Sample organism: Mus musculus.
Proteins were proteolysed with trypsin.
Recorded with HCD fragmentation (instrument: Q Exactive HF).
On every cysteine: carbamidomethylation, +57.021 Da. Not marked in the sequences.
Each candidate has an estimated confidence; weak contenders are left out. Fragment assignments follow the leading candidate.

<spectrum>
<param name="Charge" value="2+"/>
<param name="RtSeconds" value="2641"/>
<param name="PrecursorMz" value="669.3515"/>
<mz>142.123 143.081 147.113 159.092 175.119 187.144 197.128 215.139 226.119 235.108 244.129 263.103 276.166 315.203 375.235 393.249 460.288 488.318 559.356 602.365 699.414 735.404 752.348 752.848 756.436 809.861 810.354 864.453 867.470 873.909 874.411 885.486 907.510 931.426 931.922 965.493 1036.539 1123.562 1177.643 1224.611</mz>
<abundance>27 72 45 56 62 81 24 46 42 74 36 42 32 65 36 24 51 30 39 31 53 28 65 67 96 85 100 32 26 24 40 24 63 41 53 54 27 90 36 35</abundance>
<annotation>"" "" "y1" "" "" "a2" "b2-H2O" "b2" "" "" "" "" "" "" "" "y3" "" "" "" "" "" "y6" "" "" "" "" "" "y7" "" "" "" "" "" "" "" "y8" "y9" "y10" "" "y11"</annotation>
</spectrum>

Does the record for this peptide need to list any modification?
No, none.

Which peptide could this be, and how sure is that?
ITSATEENVFVK (0.99)
Probably co-isolated: DFASCHLAQAPNHVVVSR, 3+, precursor 670.00. Ions: 175.119 [y1]; 263.103 [b2]; 460.288 [y4]; 559.356 [y5]; 907.510 [y8]; 1177.643 [y11]